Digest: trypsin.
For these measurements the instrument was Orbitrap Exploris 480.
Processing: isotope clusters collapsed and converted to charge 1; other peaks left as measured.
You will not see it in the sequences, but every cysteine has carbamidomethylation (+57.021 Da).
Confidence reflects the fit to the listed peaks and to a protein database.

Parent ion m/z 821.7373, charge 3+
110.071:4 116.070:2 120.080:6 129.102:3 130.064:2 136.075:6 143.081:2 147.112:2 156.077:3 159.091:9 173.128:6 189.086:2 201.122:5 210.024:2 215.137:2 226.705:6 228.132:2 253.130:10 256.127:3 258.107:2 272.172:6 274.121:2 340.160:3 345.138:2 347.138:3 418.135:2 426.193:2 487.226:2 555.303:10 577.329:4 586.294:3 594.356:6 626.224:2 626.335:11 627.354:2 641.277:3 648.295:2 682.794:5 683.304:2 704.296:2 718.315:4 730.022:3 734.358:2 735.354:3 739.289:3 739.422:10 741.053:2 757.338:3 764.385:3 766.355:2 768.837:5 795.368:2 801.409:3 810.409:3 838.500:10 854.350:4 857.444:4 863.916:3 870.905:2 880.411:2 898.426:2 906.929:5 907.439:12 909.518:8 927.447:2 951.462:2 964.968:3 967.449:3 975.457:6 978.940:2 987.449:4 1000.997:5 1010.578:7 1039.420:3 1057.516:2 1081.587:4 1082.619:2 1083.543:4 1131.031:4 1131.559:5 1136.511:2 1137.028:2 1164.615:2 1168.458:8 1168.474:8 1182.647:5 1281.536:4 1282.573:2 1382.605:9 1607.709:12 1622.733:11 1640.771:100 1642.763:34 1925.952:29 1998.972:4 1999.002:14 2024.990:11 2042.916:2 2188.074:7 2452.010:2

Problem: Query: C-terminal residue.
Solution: Residue: arginine (R).

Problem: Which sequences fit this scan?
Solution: HMDGGQIDGQEITATAVLAPWPR
Estimated confidence: 0.99

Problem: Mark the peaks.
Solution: b16-H2O+ 1607.709, y5+ 626.335, y6+ 739.422, y7+ 838.500, y4+ 555.303, b13+ 1382.605, imm(W) 159.091, b11+ 1168.474, y8+ 909.518, y9+ 1010.578, y2+ 272.172, y11+ 1182.647, b15-H2O++ 768.837, b13-H2O++ 682.794, b12+ 1281.536, b8+ 854.350, b14-H2O++ 718.315, imm(H) 110.071, b12++ 641.277, b10+ 1039.420, b13-NH3++ 683.304, b6+ 626.224

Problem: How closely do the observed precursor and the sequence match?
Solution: Theoretical m/z = 821.7410, thus error = -4.5 ppm.

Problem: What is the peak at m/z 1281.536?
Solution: You are looking at b12+ at m/z 1281.536, which corresponds to the first 12 residues (HMDGGQIDGQEI), charge 1+.

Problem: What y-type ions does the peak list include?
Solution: y2, y4, y5, y6, y7, y8, y9 and y11.

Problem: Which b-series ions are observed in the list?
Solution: b6, b8, b10, b11, b12 and b13.